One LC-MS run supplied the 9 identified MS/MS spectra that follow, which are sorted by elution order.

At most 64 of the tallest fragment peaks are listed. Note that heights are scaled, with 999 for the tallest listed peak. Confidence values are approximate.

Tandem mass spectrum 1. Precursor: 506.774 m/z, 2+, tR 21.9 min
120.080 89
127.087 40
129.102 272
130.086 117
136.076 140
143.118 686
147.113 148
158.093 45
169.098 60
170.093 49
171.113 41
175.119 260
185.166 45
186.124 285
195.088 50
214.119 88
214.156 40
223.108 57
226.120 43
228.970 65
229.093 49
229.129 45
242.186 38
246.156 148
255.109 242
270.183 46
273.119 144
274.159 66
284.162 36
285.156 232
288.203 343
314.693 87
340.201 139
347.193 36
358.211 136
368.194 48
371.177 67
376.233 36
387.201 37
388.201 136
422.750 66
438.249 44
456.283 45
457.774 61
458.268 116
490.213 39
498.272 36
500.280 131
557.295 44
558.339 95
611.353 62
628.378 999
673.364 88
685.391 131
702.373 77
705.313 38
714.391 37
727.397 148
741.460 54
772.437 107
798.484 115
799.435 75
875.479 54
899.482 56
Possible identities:
1) NVNPQLAEK | 0.90
Bonds covered: 4 of 8
Labelled peaks: a(2) = 186.12, y(1)-H2O = 129.10, y(1) = 147.11, y(6) = 685.39, y(1)-NH3 = 130.09, b(2) = 214.12, y(7) = 799.44, y(3) = 347.19
Probably co-isolated: GGTGIPLRDK/2 at m/z 507.29, with b(4) = 273.12, y(5) = 628.38, y(6) = 741.46, y(7) = 798.48

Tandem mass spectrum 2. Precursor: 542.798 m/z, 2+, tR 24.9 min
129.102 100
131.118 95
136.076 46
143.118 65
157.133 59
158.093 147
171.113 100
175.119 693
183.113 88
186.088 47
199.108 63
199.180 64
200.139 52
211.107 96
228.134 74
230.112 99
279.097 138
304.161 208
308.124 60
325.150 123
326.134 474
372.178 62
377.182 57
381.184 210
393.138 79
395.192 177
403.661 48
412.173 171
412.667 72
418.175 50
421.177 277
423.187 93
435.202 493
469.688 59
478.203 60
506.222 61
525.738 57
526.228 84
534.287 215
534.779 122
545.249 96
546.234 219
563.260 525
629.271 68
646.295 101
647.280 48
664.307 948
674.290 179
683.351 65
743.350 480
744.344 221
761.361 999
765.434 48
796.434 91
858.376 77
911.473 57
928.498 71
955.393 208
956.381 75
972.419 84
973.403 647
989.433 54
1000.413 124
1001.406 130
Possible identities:
1) RYTYVLNR | 0.90
Bonds covered: 5 of 7
Labelled peaks: y(1) = 175.12, precursor-NH3++ = 534.29, y(1)-NH3 = 158.09, b(6) = 796.43, y(7) = 928.50, b(5) = 683.35, y(7)-NH3 = 911.47, y(6) = 765.43, Y immonium = 136.08

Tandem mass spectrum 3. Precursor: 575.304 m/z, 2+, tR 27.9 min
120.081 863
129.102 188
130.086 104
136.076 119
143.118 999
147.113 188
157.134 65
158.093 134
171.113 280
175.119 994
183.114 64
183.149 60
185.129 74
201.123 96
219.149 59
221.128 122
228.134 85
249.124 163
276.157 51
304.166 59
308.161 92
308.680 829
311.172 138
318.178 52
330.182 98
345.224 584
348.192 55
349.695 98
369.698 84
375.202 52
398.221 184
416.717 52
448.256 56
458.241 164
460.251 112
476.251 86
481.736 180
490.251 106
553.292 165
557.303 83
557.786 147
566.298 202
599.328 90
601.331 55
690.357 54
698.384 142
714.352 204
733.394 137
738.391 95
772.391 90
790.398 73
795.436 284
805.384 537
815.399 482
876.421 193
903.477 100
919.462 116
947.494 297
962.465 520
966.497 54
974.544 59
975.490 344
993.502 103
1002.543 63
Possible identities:
1) GIFTDRDAVR | 0.99
Bonds covered: 7 of 9
Labelled peaks: a(2) = 143.12, y(1) = 175.12, F immonium = 120.08, y(5)++ = 308.68, y(3) = 345.22, b(7) = 805.38, y(8)-NH3 = 962.47, y(7)-NH3 = 815.40, b(9) = 975.49, a(9) = 947.49, b(2) = 171.11, y(6)-NH3 = 714.35, precursor-H2O++ = 566.30, b(8) = 876.42, y(8)-NH3++ = 481.74, int FT = 249.12, y(1)-NH3 = 158.09, int FT-CO = 221.13, y(4) = 460.25, y(8)++ = 490.25, y(5)-NH3 = 599.33, b(6) = 690.36, b(3) = 318.18, y(7)++ = 416.72

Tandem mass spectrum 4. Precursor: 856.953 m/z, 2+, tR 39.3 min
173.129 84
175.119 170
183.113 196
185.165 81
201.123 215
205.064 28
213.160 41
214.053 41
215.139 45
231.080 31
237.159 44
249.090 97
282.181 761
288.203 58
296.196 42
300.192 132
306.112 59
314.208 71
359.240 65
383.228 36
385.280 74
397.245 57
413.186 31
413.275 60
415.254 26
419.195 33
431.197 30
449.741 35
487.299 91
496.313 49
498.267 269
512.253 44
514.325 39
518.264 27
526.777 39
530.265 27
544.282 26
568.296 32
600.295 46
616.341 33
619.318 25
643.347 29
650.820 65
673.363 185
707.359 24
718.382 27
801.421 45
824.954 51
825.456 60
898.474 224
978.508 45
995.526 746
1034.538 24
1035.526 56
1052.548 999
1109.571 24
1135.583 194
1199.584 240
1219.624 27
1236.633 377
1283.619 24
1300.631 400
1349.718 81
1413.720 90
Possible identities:
1) VTVITM[Oxidation]GPPQGEQALR | 0.99
Bonds covered: 14 of 15
Labelled peaks: y(10) = 1052.55, b(3)-H2O = 282.18, y(9) = 995.53, y(12) = 1300.63, y(12)-CH4SO = 1236.63, y(9)++ = 498.27, y(11) = 1199.58, y(8) = 898.47, b(2) = 201.12, b(2)-H2O = 183.11, y(11)-CH4SO = 1135.58, y(6) = 673.36, y(1) = 175.12, b(3) = 300.19, int TM[Oxidation] = 249.09, y(4) = 487.30, y(13) = 1413.72, a(2) = 173.13, y(13)-CH4SO = 1349.72, int VI-CO = 185.17, a(4) = 385.28, int TVI = 314.21, y(12)++ = 650.82, y(3) = 359.24, precursor-CH4SO++ isotope = 825.46, b(4) = 413.28, int TM[Oxidation]G = 306.11, y(2) = 288.20, y(10)-NH3 = 1035.53, precursor-CH4SO++ = 824.95, b(5)-H2O = 496.31, y(11)++ = 600.30, int IT = 215.14, y(9)-NH3 = 978.51, y(7) = 801.42, int TVI-H2O = 296.20, int VI = 213.16, b(5) = 514.33, y(10)++ = 526.78, y(8)++ = 449.74, int ITM[Oxidation]G = 419.20, y(5) = 616.34, y(11)-CH4SO++ = 568.30, int TM[Oxidation]-H2O = 231.08, b(6)-H2O = 643.35, int M[Oxidation]G = 205.06, b(7) = 718.38, y(10)-NH3++ = 518.26, int TVIT = 415.25, y(13)++ = 707.36, y(10)-H2O = 1034.54

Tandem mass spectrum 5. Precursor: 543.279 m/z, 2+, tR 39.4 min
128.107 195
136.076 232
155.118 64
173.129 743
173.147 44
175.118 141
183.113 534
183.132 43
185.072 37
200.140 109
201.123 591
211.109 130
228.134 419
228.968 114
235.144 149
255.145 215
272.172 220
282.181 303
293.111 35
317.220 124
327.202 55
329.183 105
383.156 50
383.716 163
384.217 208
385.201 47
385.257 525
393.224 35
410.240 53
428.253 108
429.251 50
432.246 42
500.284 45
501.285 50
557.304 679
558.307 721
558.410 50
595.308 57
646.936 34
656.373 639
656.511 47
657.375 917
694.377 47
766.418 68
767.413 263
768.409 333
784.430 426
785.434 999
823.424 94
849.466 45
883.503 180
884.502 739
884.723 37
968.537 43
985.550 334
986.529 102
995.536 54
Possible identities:
1) VYEVYDGLK | 0.90
Bonds covered: 5 of 8
Labelled peaks: Y immonium = 136.08, a(2) = 235.14, y(3) = 317.22, y(7) = 823.42, y(5) = 595.31, y(6) = 694.38, y(4) = 432.25
Probably co-isolated: VTVQVGDLPR/2 at m/z 542.31, with y(1) = 175.12, b(2) = 201.12, y(2) = 272.17, y(3) = 385.26, b(4) = 428.25, y(4) = 500.28, y(5) = 557.30, y(6) = 656.37, y(7) = 784.43, y(8) = 883.50

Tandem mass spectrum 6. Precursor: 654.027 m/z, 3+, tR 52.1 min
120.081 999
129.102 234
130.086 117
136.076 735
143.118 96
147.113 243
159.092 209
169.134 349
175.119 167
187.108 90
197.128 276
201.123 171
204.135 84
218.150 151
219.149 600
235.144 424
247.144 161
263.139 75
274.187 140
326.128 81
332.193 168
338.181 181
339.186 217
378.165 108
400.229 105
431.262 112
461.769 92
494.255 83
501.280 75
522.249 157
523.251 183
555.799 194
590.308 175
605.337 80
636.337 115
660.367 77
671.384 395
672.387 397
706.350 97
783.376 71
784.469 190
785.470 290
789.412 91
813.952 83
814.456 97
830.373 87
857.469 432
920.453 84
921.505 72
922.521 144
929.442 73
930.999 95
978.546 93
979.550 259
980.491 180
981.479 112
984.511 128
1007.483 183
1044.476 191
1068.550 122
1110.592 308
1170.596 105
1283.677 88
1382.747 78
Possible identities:
1) VFSGTIRPGSEVWLVNAK | 0.90
Bonds covered: 7 of 17
Labelled peaks: F immonium = 120.08, a(2) = 219.15, y(16)++ = 857.47, y(1) = 147.11, y(1)-H2O = 129.10, W immonium = 159.09, y(2)-NH3 = 201.12, y(3) = 332.19, b(2) = 247.14, y(2) = 218.15, y(1)-NH3 = 130.09, y(4) = 431.26, y(15)++ isotope = 814.46, y(17)++ = 931.00, y(15)++ = 813.95

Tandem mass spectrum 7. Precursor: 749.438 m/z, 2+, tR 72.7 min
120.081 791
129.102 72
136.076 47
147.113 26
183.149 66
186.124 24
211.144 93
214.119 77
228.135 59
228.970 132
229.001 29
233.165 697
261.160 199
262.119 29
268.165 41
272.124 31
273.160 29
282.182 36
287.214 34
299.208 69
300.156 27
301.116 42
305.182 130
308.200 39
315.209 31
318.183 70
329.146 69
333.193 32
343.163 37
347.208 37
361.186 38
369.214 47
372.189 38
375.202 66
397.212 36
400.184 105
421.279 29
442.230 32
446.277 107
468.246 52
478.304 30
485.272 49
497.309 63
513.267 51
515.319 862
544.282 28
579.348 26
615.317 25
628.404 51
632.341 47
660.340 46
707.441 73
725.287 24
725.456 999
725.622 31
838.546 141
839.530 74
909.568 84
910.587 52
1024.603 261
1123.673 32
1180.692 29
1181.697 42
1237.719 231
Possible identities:
1) FLGGVDAIPLPLGTK | 0.99
Bonds covered: 11 of 14
Labelled peaks: y(7) = 725.46, y(5) = 515.32, F immonium = 120.08, a(2) = 233.17, y(10) = 1024.60, y(13) = 1237.72, b(2) = 261.16, y(8) = 838.55, y(3) = 305.18, int IP = 211.14, y(9) = 909.57, int GGV = 214.12, y(7)-H2O = 707.44, y(1)-H2O = 129.10, b(3) = 318.18, int GGVD = 329.15, int IP-CO = 183.15, b(4) = 375.20, y(5)-H2O = 497.31, int LGG = 228.14, y(6) = 628.40, int PLGT = 369.21, a(7) = 632.34, b(7) = 660.34, y(12) isotope = 1181.70, int PLG = 268.17, int PLP = 308.20, int GVDA = 343.16, a(4) = 347.21, int AIP = 282.18, y(11) = 1123.67, int GVD = 272.12, int PLPLG = 478.30, int IPLP = 421.28, y(12) = 1180.69, int DAI = 300.16, y(1) = 147.11, int PLPLGT = 579.35

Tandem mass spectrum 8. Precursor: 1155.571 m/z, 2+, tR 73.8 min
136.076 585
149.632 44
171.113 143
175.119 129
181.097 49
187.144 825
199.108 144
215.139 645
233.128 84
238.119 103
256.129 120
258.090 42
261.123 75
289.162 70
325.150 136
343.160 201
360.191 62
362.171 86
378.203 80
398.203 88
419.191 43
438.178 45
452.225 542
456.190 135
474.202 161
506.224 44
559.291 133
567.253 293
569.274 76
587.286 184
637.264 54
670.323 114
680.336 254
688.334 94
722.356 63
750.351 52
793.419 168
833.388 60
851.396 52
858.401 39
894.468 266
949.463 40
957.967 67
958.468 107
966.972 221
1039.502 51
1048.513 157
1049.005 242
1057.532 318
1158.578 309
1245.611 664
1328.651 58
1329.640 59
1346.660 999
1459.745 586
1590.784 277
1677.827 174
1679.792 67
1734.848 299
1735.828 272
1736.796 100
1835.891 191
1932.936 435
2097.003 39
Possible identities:
1) TIYPTGSMLTSTYTLLDYNR | 0.99
Bonds covered: 18 of 19
Labelled peaks: y(11) = 1346.66, a(2) = 187.14, y(10) = 1245.61, b(2) = 215.14, y(12) = 1459.75, Y immonium = 136.08, y(3) = 452.23, y(17) = 1932.94, y(8) = 1057.53, y(9) = 1158.58, y(15) = 1734.85, y(4) = 567.25, y(13) = 1590.78, y(7) = 894.47, y(5) = 680.34, y(17)++ = 966.97, int PTGS = 343.16, y(16) = 1835.89, int PTGSML = 587.29, y(14) = 1677.83, y(6) = 793.42, int PTGSM = 474.20, y(18)++ = 1048.51, int PT = 199.11, int PT-CO = 171.11, y(1) = 175.12, int PTG = 256.13, y(17)-NH3++ = 958.47, int PTG-H2O = 238.12, int YPT = 362.17, int YP-CO = 233.13, b(3) = 378.20, int YP = 261.12, y(2) = 289.16, y(17)-H2O++ = 957.97, b(3)-H2O = 360.19, b(8)-H2O = 833.39, y(11)-NH3 = 1329.64, y(11)-H2O = 1328.65, b(8) = 851.40, int PT-H2O = 181.10, int LDYN = 506.22, int YPTG = 419.19

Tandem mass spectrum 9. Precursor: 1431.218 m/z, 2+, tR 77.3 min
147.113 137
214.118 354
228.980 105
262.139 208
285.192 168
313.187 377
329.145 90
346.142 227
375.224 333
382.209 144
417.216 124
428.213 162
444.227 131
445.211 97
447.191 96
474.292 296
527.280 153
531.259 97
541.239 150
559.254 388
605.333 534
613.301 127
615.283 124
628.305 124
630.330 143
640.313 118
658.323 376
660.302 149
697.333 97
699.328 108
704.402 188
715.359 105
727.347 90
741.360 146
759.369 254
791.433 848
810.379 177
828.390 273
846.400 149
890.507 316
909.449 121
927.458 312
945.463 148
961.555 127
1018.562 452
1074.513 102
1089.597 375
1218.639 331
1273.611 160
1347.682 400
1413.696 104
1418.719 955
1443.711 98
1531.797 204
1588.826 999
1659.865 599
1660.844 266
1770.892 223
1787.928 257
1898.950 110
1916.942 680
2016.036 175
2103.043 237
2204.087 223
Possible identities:
1) GGVVMDVTSVEQAGIAEEAGAVSVMVLDK | 0.99
Bonds covered: 25 of 28
Labelled peaks: y(16) = 1588.83, y(14) = 1418.72, y(7) = 791.43, y(17) = 1659.87, y(5) = 605.33, y(10) = 1018.56, y(13) = 1347.68, b(6) = 559.25, b(4) = 313.19, b(7) = 658.32, y(11) = 1089.60, b(3) = 214.12, y(3) = 375.22, y(12) = 1218.64, y(8) = 890.51, b(10)-H2O = 927.46, y(4) = 474.29, b(9)-H2O = 828.39, y(18) = 1787.93, b(8) = 759.37, int VMD = 346.14, y(18)-NH3 = 1770.89, y(2) = 262.14, y(15) = 1531.80, y(6) = 704.40, y(20) = 2016.04, a(4) = 285.19, int VEQA = 428.21, b(13) = 1273.61, b(6)-H2O = 541.24, b(9) = 846.40, b(10) = 945.46, b(8)-H2O = 741.36, a(7) = 630.33, y(1) = 147.11, b(5) = 444.23, int VSVM = 417.22, b(7)-H2O = 640.31, y(19)-H2O = 1898.95, b(11) = 1074.51, b(15) = 1443.71, int VVMD = 445.21, a(6) = 531.26, int MDVT = 447.19, int EQA = 329.15

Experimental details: Conditions of this sample: organism: Metallosphaera javensis; material: whole cells; treatment: none (host monoculture). Enzymatic digestion was performed using trypsin. Acquisition details: instrument Orbitrap Exploris 480, fragmentation HCD.